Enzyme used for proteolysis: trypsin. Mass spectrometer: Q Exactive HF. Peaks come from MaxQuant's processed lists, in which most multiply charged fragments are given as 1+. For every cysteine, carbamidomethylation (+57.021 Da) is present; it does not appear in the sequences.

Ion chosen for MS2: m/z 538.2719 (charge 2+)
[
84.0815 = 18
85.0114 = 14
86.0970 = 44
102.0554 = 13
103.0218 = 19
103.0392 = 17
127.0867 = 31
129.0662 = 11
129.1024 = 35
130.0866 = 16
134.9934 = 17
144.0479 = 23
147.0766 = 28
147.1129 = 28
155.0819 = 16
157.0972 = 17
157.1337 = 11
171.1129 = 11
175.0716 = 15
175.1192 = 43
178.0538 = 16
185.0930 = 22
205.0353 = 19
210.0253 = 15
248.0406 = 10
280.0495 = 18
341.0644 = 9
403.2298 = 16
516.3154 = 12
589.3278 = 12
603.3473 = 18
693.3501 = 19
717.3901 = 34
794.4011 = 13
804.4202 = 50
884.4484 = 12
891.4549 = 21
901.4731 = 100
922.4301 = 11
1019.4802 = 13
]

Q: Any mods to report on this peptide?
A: No modifications to list.

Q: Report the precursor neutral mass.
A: 1074.529 Da, calculated as (m/z − 1.00728) × 2.

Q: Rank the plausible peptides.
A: SSPSNSILDR
ID confidence: firm, 99%

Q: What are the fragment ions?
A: 175.1192: y1 +R; 403.2298: y3 +LD; 516.3154: y4 +I; 603.3473: y5 +S; 717.3901: y6 +N; 804.4202: y7 +S; 901.4731: y8 +P; 175.0716: b2 +SS; 884.4484: y8-NH3; 147.0766: a2; 157.0972: internal SP-CO; 185.0930: internal SP; 86.0970: L/I immonium

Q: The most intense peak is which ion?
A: Ion y8 is the peak at m/z 901.4731: the last 8 residues (PSNSILDR), charge 1+.

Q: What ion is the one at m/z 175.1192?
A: The identity of the m/z 175.1192 peak is y1: the last residue (R), charge 1+.

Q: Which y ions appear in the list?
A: y1, y3, y4, y5, y6, y7 and y8.

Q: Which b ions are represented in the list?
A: b2.